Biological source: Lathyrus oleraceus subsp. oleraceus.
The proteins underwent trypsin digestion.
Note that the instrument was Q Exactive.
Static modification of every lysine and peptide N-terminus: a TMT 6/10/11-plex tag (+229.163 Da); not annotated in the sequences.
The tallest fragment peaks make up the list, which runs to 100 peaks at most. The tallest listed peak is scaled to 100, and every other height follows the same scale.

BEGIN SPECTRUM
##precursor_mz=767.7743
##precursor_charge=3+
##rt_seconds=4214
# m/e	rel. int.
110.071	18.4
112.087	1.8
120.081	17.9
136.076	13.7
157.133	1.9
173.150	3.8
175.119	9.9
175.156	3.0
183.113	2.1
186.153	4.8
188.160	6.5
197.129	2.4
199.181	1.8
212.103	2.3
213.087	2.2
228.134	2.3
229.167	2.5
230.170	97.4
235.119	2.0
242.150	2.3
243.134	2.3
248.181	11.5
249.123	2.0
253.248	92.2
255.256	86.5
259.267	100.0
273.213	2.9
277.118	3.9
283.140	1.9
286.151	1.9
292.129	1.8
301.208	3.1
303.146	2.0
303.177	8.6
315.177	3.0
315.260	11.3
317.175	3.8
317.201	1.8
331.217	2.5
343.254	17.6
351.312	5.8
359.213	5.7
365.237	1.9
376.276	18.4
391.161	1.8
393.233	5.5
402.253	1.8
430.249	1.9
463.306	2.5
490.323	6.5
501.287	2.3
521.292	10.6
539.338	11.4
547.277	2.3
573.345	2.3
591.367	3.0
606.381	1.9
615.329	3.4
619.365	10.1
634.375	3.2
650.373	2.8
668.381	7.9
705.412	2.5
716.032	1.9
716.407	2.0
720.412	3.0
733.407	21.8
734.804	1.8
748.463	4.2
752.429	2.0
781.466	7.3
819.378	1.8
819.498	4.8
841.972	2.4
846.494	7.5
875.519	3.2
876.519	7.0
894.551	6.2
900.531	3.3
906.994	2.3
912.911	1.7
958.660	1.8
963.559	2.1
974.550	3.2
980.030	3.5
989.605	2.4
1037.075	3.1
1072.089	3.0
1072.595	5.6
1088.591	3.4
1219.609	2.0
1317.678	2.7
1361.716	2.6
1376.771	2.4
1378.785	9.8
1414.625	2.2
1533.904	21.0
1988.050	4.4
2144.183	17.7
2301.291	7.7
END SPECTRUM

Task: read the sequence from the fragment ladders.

The precursor ion at m/z 767.7743 carries charge 3+, so its neutral mass is 2300.301 Da.

y ladder from the C-terminus, baseline water + proton = 19.018:
y1 376.276: +357.258 = K(+229.16)
y2 539.338: +163.062 = Y
y3 668.381: +129.043 = E
y4 781.466: +113.085 = L/I
y5 894.551: +113.085 = L/I
Delta (MH+ - last y): 1406.76 = a gap that this step does not resolve

Here is the b series, read from the N-terminus and starting from a proton (1.007):
b1 343.254: +342.247 = L/I with the terminal +229.16
b2 490.323: +147.069 = F
b3 619.365: +129.042 = E
b4 733.407: +114.042 = N
b5 846.494: +113.087 = L/I
b6 974.550: +128.056 = Q
b7 1088.591: +114.041 = N

Across the two ladders, b 1088.591 to the complement of y 894.551: 319.17 = perhaps R + Y (order unknown)

These steps get as far as LFENLQN{319.17}LLEYK, leaving the gaps open. Leu and Ile weigh the same, so both are written L.

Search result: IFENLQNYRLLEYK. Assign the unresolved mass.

- YR: calculated 319.164, observed 319.17
Total: 2300.293 Da calculated, 2300.301 Da from the precursor.

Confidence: firm
Matched peaks:
376.276  y1
539.338  y2
668.381  y3
781.466  y4
894.551  y5
841.972  y11++
980.030  y13++
343.254  b1
490.323  b2
619.365  b3
733.407  b4
846.494  b5
974.550  b6
1088.591  b7
650.373  y3-H2O
315.260  a1
591.367  a3
705.412  a4
2301.291  parent
391.161  internal FEN
112.087  immonium R-NH3
120.081  immonium F
136.076  immonium Y
230.170  cleaved tag